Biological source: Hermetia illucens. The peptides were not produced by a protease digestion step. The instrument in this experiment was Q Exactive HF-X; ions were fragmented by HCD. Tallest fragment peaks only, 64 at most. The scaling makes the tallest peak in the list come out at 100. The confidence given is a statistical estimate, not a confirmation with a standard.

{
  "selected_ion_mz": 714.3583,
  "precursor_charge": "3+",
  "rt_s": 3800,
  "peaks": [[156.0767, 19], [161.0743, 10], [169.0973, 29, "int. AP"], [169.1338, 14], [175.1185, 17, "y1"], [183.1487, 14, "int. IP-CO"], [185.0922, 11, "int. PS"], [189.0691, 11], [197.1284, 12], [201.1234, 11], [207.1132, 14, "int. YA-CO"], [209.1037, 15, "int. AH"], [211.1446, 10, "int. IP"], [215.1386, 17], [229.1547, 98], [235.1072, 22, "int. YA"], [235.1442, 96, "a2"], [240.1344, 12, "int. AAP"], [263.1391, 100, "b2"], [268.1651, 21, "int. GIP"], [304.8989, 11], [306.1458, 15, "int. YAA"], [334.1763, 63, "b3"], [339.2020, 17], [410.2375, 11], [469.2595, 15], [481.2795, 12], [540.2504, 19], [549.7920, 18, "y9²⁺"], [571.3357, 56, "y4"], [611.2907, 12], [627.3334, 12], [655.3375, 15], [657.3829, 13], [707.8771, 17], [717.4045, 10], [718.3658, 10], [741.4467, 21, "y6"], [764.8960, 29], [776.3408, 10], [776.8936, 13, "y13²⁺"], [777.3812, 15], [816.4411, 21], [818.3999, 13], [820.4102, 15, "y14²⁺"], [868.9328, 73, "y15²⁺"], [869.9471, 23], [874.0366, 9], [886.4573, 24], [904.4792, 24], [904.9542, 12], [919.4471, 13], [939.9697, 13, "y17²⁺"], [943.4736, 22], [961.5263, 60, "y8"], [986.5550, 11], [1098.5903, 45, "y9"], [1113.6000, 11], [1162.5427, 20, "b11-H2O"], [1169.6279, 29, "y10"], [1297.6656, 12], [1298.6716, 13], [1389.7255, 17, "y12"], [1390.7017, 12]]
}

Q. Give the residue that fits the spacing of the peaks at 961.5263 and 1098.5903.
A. For a gap of 137.0640, the match is histidine (H), with residue mass 137.0589.

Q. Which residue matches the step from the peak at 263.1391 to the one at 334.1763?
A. Here the gap is 71.0372, a match for alanine (A) with its residue mass of 71.0371.

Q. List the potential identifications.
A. VYAAPSYGYAHGYGIPIWR
ID confidence: near certain

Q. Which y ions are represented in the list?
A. y1, y4, y6, y8, y9, y10, y12, y13, y14, y15 and y17.